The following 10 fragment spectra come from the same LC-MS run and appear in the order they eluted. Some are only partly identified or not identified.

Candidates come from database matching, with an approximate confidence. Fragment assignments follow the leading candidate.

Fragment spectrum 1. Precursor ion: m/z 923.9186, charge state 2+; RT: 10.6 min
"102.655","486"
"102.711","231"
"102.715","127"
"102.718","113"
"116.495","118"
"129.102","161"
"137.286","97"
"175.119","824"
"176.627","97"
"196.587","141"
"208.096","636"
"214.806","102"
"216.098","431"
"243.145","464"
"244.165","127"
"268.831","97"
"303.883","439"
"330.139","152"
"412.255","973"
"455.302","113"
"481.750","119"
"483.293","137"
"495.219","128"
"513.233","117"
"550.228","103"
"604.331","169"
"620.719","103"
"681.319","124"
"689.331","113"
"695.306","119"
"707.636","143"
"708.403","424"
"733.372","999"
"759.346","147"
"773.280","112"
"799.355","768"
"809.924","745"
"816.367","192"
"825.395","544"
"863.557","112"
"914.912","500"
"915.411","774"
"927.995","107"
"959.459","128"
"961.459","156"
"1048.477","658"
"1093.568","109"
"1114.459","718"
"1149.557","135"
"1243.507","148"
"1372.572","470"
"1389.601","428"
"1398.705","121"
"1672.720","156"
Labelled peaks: {"y1": 175.12, "y4": 604.33, "y5": 733.37, "y8": 1048.48, "y11": 1389.60, "y11++": 695.31, "y12++": 759.35, "y13++": 816.37, "b2": 216.10, "b3": 330.14, "b7": 799.36, "b10": 1114.46, "b11": 1243.51, "b14": 1672.72, "y11-NH3": 1372.57, "p-H2O++": 914.91, "p-NH3++": 915.41, "internal-NK": 243.15}
First choice: SQNKPEDEADEW[+15.9949]ARR
Assignment confidence: fair
Precursor neutral mass: 1845.823 Da

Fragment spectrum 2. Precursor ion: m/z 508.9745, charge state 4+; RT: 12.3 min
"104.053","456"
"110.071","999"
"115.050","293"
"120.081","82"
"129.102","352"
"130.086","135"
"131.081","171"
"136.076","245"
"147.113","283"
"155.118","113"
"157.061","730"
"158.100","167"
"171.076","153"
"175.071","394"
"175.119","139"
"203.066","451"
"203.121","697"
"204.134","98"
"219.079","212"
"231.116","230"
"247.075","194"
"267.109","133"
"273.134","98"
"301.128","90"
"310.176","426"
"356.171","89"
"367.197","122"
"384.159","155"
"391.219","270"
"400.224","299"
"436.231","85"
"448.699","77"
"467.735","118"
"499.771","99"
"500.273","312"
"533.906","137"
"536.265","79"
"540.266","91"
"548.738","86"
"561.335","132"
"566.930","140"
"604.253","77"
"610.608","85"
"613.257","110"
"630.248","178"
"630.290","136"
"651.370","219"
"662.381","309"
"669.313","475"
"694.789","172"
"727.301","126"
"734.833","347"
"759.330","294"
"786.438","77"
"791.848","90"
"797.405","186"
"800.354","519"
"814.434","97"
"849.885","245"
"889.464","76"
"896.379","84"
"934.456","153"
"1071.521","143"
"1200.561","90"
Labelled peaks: {"y1": 147.11, "y2": 310.18, "y4": 540.27, "y5": 669.31, "y6": 797.41, "y7": 934.46, "y7++": 467.74, "y8": 1071.52, "y8++": 536.27, "y9": 1200.56, "y11++": 734.83, "y12++": 800.35, "y12+++": 533.91, "y13++": 849.89, "y13+++": 566.93, "y14+++": 610.61, "b2": 203.07, "y1-H2O": 129.10, "y1-NH3": 130.09, "y12-NH3++": 791.85, "a2": 175.07, "internal-MV-CO": 203.12, "internal-DM-CO": 219.08, "internal-MV": 231.12, "internal-DM": 247.08, "internal-HE": 267.11, "immonium M": 104.05, "immonium H": 110.07, "immonium Y": 136.08}
First choice: SDMVMMHEHHKETEYK selected as M+1
Assignment confidence: firm
Modified residues: none; Theoretical neutral mass: 2030.8649 Da; Taxon: Homo sapiens; Precursor neutral mass: 2031.869 Da (M+1 peak)

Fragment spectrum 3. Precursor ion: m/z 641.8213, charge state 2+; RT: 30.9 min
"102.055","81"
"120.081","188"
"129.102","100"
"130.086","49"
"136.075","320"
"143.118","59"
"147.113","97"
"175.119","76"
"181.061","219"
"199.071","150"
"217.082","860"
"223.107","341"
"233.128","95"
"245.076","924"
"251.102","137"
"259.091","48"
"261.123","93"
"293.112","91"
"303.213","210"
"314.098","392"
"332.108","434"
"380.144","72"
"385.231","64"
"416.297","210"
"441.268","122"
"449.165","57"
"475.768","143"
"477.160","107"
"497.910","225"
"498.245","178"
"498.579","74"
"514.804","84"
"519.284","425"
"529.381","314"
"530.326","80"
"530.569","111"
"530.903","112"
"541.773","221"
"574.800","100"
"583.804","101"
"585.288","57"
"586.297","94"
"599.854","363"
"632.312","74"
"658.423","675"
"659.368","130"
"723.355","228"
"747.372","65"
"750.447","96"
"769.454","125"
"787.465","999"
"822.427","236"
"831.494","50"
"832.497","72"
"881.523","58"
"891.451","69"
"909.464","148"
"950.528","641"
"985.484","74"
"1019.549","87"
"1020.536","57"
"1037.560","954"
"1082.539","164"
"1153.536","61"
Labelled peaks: {"y1": 147.11, "y2": 303.21, "y3": 416.30, "y4": 529.38, "y5": 658.42, "y6": 787.47, "y7": 950.53, "y7++": 475.77, "y8": 1037.56, "y8++": 519.28, "y9++": 583.80, "b2": 245.08, "b3": 332.11, "y1-H2O": 129.10, "y1-NH3": 130.09, "y6-H2O": 769.45, "y6-H2O++": 385.23, "y8-H2O": 1019.55, "y8-NH3": 1020.54, "y9-H2O++": 574.80, "b3-H2O": 314.10, "b4-H2O": 477.16, "a2": 217.08, "p-H2O++": 632.31, "internal-SY-CO": 223.11, "internal-SY": 251.10, "internal-EE": 259.09, "internal-YE": 293.11, "internal-ESY": 380.14, "immonium E": 102.06, "immonium Y": 136.08}
First choice: DESYEELLRK selected as M+1
Assignment confidence: firm
Modified residues: none; Theoretical neutral mass: 1280.6248 Da; Taxon: Homo sapiens; Precursor neutral mass: 1281.628 Da (M+1 peak)

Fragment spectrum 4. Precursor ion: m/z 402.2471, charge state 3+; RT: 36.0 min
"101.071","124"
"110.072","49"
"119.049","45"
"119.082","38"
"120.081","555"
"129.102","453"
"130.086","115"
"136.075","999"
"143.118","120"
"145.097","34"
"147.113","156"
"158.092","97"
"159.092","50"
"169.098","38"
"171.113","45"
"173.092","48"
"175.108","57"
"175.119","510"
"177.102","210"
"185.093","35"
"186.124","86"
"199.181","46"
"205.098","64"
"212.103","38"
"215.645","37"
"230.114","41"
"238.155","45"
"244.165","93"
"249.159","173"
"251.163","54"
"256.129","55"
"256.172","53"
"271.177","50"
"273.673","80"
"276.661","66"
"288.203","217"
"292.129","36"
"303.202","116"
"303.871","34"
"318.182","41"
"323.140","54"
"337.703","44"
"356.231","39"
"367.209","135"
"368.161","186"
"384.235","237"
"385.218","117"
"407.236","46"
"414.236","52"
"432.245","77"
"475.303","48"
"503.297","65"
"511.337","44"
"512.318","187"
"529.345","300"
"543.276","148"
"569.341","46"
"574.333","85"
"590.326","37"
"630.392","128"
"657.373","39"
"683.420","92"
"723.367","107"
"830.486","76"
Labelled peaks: {"y1": 175.12, "y2": 288.20, "y4": 529.35, "y5": 630.39, "b2": 186.12, "b4": 356.23, "b5": 503.30, "b6": 574.33, "y1-NH3": 158.09, "y2-NH3": 271.18, "y4-H2O": 511.34, "y4-NH3": 512.32, "y6-H2O": 683.42, "y7-H2O": 830.49, "b2-NH3": 169.10, "b7-H2O": 657.37, "a5": 475.30, "internal-GLF": 318.18, "internal-ATQL": 414.24, "immonium Q": 101.07, "immonium F": 120.08}
First choice: GKGLFATQLIR selected as M+1
Assignment confidence: firm
Modified residues: none; Theoretical neutral mass: 1202.7135 Da; Taxon: Homo sapiens; Precursor neutral mass: 1203.719 Da (M+1 peak)

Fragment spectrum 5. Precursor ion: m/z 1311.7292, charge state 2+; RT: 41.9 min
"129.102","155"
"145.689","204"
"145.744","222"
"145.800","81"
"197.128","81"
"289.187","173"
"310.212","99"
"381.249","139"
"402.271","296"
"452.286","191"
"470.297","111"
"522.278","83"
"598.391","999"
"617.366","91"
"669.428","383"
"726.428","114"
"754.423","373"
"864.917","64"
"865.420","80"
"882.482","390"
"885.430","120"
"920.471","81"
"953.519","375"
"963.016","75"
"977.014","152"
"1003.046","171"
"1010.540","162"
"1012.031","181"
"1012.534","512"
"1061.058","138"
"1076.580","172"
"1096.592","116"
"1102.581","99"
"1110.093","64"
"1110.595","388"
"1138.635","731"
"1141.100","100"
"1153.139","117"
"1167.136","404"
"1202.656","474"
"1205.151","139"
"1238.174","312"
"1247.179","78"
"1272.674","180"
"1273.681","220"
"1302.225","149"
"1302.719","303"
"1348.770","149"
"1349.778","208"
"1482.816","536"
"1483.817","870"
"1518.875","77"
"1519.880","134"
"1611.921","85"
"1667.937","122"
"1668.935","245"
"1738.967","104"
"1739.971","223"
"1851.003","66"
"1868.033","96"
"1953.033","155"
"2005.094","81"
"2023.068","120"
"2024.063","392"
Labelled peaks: {"y3": 289.19, "y4": 402.27, "y6": 598.39, "y7": 669.43, "y10": 1102.58, "y12": 1272.67, "y14": 1482.82, "y16": 1667.94, "y17": 1738.97, "b4": 470.30, "b5": 617.37, "b6": 754.42, "b7": 882.48, "b8": 953.52, "b9": 1010.54, "b10": 1138.64, "b12": 1348.77, "b14": 1518.88, "b18": 2023.07, "b18++": 1012.03, "b20++": 1110.09, "y1-H2O": 129.10, "b4-H2O": 452.29, "a6": 726.43, "internal-PV": 197.13, "internal-PVL": 310.21, "internal-PIGL": 381.25, "b18++ M+1": 1012.53, "b20++ M+1": 1110.60, "y12 M+1": 1273.68, "b12 M+1": 1349.78, "y14 M+1": 1483.82, "b14 M+1": 1519.88, "y16 M+1": 1668.94, "y17 M+1": 1739.97, "b18 M+1": 2024.06}
First choice: VLKEFHQAGKPIGLC[+57.0215]C[+57.0215]IAPVLAAK selected as M+2
Assignment confidence: firm
Modified residues: carbamidomethylation on C15 and carbamidomethylation on C16; Theoretical neutral mass: 2619.4393 Da; Taxon: Homo sapiens; Precursor neutral mass: 2621.444 Da (M+2 peak)

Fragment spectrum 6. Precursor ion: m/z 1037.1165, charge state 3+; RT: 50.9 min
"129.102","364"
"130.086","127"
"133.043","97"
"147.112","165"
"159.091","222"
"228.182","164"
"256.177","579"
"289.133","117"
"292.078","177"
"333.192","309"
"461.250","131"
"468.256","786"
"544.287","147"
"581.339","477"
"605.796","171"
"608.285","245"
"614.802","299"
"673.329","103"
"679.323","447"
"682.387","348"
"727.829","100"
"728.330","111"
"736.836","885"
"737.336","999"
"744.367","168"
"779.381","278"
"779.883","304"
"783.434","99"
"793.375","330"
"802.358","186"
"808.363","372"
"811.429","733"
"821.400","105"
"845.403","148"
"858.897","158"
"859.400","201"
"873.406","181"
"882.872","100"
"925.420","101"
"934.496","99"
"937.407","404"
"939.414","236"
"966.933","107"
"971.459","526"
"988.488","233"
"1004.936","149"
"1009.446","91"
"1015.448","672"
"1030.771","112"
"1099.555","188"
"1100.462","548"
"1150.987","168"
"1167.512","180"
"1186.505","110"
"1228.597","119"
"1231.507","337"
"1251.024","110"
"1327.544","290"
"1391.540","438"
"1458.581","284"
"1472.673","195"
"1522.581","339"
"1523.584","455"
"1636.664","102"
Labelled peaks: {"y1": 147.11, "y2": 333.19, "y3": 461.25, "y4": 608.29, "y6": 808.36, "y7": 937.41, "y8": 1100.46, "y9": 1231.51, "y10": 1391.54, "y11": 1522.58, "b2": 256.18, "b4": 468.26, "b5": 581.34, "b6": 682.39, "b7": 811.43, "b8": 971.46, "b9": 1099.56, "b10": 1228.60, "b10++": 614.80, "b11++": 679.32, "b12": 1472.67, "b12++": 736.84, "b13++": 793.38, "b14++": 858.90, "y1-H2O": 129.10, "y1-NH3": 130.09, "y4-CH4SO": 544.29, "y5-CH4SO": 673.33, "y6-CH4SO": 744.37, "y7-CH4SO": 873.41, "y9-CH4SO": 1167.51, "y10-CH4SO": 1327.54, "y11-CH4SO": 1458.58, "b10-H2O++": 605.80, "b12-H2O++": 727.83, "b12-NH3++": 728.33, "a2": 228.18, "a7": 783.43, "p-NH3+++": 1030.77, "internal-C[+57.0215]K": 289.13, "internal-MC[+57.0215]": 292.08, "immonium C(cam)": 133.04, "immonium W": 159.09, "b12++ M+1": 737.34, "b14++ M+1": 859.40, "y11 M+1": 1523.58}
First choice: RVPDITEC[+57.0215]KEEDIMC[+57.0215]MYEAEM[+15.9949]QWK selected as M+2
Assignment confidence: firm
Modified residues: carbamidomethylation on C8, carbamidomethylation on C15 and oxidation on M21; Theoretical neutral mass: 3106.3214 Da; Taxon: Homo sapiens; Precursor neutral mass: 3108.328 Da (M+2 peak)

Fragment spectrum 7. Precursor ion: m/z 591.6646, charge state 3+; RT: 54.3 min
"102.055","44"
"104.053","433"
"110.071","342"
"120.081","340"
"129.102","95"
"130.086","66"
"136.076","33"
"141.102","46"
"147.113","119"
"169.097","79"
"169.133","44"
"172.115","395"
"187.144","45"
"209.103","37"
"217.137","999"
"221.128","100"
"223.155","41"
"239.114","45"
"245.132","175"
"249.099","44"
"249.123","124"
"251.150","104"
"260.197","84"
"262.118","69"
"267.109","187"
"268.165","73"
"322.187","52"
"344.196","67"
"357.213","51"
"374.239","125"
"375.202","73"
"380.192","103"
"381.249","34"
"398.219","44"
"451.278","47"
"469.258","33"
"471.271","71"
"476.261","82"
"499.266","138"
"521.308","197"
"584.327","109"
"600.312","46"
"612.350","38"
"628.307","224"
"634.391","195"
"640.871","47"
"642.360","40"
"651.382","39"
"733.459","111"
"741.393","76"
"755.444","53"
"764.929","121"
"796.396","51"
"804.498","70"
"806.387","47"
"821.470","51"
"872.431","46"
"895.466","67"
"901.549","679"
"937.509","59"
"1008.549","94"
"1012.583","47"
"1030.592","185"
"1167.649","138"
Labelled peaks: {"y1": 147.11, "y2": 260.20, "y3": 374.24, "y4": 521.31, "y5": 634.39, "y6": 733.46, "y7": 804.50, "y8": 901.55, "y8++": 451.28, "y9": 1030.59, "y10": 1167.65, "y10++": 584.33, "y11++": 640.87, "y13++": 764.93, "y14++": 821.47, "b2": 245.13, "b7": 872.43, "y1-H2O": 129.10, "y1-NH3": 130.09, "y3-NH3": 357.21, "y9-H2O": 1012.58, "a2": 217.14, "internal-PA-CO": 141.10, "internal-PA": 169.10, "internal-TF-CO": 221.13, "internal-LH-CO": 223.16, "internal-HE-CO": 239.11, "internal-HE-H2O": 249.10, "internal-TF": 249.12, "internal-LH": 251.15, "internal-FN": 262.12, "internal-HE": 267.11, "internal-PAV": 268.17, "internal-LFN": 375.20, "internal-LHE": 380.19, "internal-PAVL": 381.25, "internal-FLH": 398.22, "internal-TFLH": 499.27, "internal-PAVLFN": 642.36, "immonium E": 102.06, "immonium M": 104.05, "immonium H": 110.07, "immonium F": 120.08}
First choice: MLTFLHEPAVLFNLK
Assignment confidence: firm
Modified residues: none; Theoretical neutral mass: 1771.9695 Da; Taxon: Homo sapiens; Precursor neutral mass: 1771.972 Da

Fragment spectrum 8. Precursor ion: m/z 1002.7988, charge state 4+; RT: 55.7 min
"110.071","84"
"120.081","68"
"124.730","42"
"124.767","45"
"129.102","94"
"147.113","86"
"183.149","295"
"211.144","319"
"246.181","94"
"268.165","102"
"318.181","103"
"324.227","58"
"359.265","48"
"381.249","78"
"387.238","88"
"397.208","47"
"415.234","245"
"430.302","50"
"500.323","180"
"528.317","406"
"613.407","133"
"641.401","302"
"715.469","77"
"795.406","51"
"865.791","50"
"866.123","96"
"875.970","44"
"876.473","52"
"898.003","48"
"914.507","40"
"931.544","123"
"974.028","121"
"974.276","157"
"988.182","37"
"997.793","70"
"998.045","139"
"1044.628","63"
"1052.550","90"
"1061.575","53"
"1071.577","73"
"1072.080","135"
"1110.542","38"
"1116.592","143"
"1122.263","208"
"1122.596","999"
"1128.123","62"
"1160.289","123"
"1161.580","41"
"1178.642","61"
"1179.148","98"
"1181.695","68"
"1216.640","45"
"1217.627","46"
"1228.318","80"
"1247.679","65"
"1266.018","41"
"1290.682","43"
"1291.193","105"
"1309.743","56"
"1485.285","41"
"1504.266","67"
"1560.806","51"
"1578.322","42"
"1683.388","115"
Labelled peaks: {"y1": 147.11, "y2": 246.18, "y3": 359.27, "y4": 430.30, "y7": 715.47, "y9": 931.54, "y10": 1044.63, "y11": 1181.70, "y12": 1309.74, "y17++": 898.00, "y19++": 998.05, "y20++": 1071.58, "y21++": 1128.12, "y22++": 1178.64, "y24++": 1290.68, "y32+++": 1122.26, "b2": 211.14, "b3": 324.23, "b4": 381.25, "b5": 528.32, "b6": 641.40, "b17++": 875.97, "y1-H2O": 129.10, "a2": 183.15, "a5": 500.32, "a6": 613.41, "p-NH3++++": 997.79, "internal-PIG": 268.17, "internal-IGF": 318.18, "internal-PLGE": 397.21, "internal-PIGF": 415.23, "immonium H": 110.07, "immonium F": 120.08, "b17++ M+1": 876.47, "y20++ M+1": 1072.08, "y32+++ M+1": 1122.60, "y22++ M+1": 1179.15, "y24++ M+1": 1291.19}
First choice: IPIGFIPLGETSSLSHTLFAESGNKVQHITDATLAIVK selected as M+3
Assignment confidence: firm
Modified residues: none; Theoretical neutral mass: 4004.1623 Da; Taxon: Homo sapiens; Precursor neutral mass: 4007.166 Da (M+3 peak)

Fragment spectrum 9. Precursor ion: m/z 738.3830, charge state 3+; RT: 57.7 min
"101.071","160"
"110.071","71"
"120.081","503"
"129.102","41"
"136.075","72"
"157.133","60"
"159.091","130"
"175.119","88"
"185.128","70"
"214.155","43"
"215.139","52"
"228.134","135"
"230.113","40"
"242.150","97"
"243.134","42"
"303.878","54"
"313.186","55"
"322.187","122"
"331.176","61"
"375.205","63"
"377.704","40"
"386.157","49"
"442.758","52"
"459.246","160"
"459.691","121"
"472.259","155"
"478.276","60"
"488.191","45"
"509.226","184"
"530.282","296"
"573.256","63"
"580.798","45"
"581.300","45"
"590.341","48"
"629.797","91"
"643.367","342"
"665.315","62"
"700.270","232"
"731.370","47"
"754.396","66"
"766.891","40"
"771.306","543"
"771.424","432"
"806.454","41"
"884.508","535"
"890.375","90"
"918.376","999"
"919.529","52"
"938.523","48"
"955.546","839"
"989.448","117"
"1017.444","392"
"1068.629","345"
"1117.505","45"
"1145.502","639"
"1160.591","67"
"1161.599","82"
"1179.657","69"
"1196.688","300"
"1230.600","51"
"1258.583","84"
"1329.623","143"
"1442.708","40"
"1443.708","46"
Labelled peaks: {"y1": 175.12, "y2": 322.19, "y3": 459.25, "y4": 530.28, "y5": 643.37, "y6": 771.42, "y7": 884.51, "y7++": 442.76, "y8": 955.55, "y8++": 478.28, "y9": 1068.63, "y10": 1196.69, "b4": 488.19, "b6": 700.27, "b7": 771.31, "b7++": 386.16, "b8": 918.38, "b8++": 459.69, "b9": 1017.44, "b9++": 509.23, "b10": 1145.50, "b10++": 573.26, "b11": 1258.58, "b11++": 629.80, "b12": 1329.62, "b12++": 665.32, "b13": 1442.71, "y6-NH3": 754.40, "y6-NH3++": 377.70, "y8-NH3": 938.52, "y10-NH3": 1179.66, "a8": 890.38, "a9": 989.45, "a10": 1117.51, "internal-IA-CO": 157.13, "internal-IA": 185.13, "internal-QI-CO": 214.16, "internal-VQ": 228.13, "internal-QI": 242.15, "internal-QIA": 313.19, "internal-FVQ": 375.21, "immonium Q": 101.07, "immonium H": 110.07, "immonium F": 120.08, "b13 M+1": 1443.71}
First choice: C[+39.9949]RTSPDAFVQIALQLAHFR
Assignment confidence: fair
Precursor neutral mass: 2212.127 Da

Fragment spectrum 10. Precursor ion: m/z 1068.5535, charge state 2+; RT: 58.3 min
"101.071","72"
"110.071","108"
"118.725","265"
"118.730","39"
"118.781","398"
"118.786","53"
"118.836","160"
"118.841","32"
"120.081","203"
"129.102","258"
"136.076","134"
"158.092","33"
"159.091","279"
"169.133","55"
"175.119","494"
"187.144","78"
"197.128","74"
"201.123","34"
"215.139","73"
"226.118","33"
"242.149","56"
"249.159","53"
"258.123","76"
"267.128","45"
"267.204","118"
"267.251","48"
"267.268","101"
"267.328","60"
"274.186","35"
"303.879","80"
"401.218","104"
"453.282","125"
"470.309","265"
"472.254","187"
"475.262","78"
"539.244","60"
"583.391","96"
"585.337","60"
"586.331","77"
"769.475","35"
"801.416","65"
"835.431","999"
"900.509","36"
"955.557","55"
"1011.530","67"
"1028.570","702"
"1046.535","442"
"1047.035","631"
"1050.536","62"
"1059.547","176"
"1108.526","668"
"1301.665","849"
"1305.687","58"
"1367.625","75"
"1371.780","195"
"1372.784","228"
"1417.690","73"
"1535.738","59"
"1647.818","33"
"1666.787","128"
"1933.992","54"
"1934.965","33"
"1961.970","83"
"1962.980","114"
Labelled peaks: {"y1": 175.12, "y2": 274.19, "y4": 470.31, "y5": 583.39, "y6": 769.48, "y7": 900.51, "y8": 1028.57, "y11": 1301.67, "b2": 215.14, "b3": 401.22, "b4": 472.25, "b5": 585.34, "b7": 835.43, "b10": 1108.53, "b12": 1367.63, "b14": 1666.79, "b17": 1961.97, "y1-NH3": 158.09, "y4-NH3": 453.28, "y14-NH3": 1647.82, "b2-H2O": 197.13, "a2": 187.14, "a17": 1933.99, "p-H2O++": 1059.55, "internal-WA": 258.12, "immonium Q": 101.07, "immonium W": 159.09, "b17 M+1": 1962.98}
First choice: TLWAILDGTDQMWLPVVR with a sodium ion in place of a proton (+21.982 Da); the site is not settled
Assignment confidence: good
Taxon: Homo sapiens; Precursor neutral mass: 2135.092 Da

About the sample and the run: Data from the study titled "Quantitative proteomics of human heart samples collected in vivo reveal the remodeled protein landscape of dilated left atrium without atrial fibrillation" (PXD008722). Species: Homo sapiens. Experimental condition: material: right atrium biopsy; clinical group: mitral valve regurgitation; fraction: 6. Peptides were produced with trypsin as the protease. Acquired on Q Exactive with HCD.